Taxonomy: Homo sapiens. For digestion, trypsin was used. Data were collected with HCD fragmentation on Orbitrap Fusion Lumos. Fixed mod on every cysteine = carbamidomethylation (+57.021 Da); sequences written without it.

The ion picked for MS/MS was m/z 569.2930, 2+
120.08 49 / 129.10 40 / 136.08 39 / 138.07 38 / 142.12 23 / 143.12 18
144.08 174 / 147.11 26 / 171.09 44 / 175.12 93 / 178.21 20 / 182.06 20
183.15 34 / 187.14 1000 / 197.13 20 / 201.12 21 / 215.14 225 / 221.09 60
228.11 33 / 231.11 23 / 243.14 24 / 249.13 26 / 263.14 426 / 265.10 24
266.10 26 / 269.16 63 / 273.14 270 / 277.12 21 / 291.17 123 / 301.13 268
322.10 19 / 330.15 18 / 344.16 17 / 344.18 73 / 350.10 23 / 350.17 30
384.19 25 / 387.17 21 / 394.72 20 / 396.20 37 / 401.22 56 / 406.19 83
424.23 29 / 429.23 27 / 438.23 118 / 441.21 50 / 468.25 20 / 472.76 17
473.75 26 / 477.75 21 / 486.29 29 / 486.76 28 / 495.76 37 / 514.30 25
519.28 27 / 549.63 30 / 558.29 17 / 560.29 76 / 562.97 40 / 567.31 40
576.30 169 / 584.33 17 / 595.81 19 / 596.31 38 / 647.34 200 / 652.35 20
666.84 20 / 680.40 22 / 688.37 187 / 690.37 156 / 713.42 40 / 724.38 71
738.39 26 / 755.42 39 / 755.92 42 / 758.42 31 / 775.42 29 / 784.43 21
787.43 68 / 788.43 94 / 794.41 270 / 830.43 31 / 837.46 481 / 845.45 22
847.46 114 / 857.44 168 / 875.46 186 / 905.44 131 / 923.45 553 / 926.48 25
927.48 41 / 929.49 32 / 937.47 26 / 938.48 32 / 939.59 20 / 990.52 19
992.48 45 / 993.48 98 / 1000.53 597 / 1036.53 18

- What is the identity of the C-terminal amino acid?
  Lysine, K.

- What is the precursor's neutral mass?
  Take the m/z, subtract 1.00728, multiply what remains by 2, and you get 1136.571 Da.

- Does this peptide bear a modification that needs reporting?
  None to report.

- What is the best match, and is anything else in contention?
  TIEFAGLDGSK (prob. 99%)

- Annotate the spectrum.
  - y1, 147.11
- y3, 291.17
- y4, 406.19
- y5, 519.28
- y6, 576.30
- y7, 647.34
- y8, 794.41
- y9, 923.45
- y10, 1036.53
- b2, 215.14
- b3, 344.18
- y1-H2O, 129.10
- y6-H2O, 558.29
- y9-H2O, 905.44
- b2-H2O, 197.13
- a2, 187.14
- prec-H2O(2+), 560.29
- F immonium, 120.08

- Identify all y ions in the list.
  y1, y3, y4, y5, y6, y7, y8, y9 and y10.

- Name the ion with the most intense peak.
  The peak at m/z 187.14 is a2: the first 2 residues (TI), charge 1+, minus CO.

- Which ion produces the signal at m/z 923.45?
  You are looking at y9 at m/z 923.45, which corresponds to the last 9 residues (EFAGLDGSK), charge 1+.